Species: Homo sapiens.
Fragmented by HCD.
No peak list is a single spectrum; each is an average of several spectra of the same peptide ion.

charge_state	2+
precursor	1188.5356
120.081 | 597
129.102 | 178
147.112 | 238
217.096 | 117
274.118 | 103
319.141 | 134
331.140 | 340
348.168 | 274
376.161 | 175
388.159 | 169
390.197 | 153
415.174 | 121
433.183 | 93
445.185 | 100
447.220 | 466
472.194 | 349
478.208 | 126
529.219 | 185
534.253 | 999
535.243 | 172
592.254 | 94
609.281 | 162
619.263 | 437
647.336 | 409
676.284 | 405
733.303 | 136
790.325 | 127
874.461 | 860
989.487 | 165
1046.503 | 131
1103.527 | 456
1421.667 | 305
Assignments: y1 +K (147.11) | y3 +NE (390.20) | y4 +G (447.22) | y5 +S (534.25) | y6 +L (647.34) | y9 +GGL (874.46) | y10 +D (989.49) | y11 +G (1046.50) | y12 +G (1103.53) | y16 (1421.67) | b4 (319.14) | b5 +G (376.16) | b6 +G (433.18) | y1-H2O (129.10) | b6-H2O (415.17) | b7-H2O (472.19) | b8-H2O (619.26) | b9-H2O (676.28) | b10-H2O (733.30) | b11-H2O (790.33) | a5 (348.17) | immonium F (120.08)
Best hit: GGFGGGGFGGGFGGGFGGDGGLLSGNEK
Estimated confidence: 90%
Source protein: Keratin, type I cytoskeletal 10 (KRT10, P13645); Protein's organism: Homo sapiens; Stretches of unproven order: G1-G4, G7-F12, G13-F16, G20-L22, N26-E27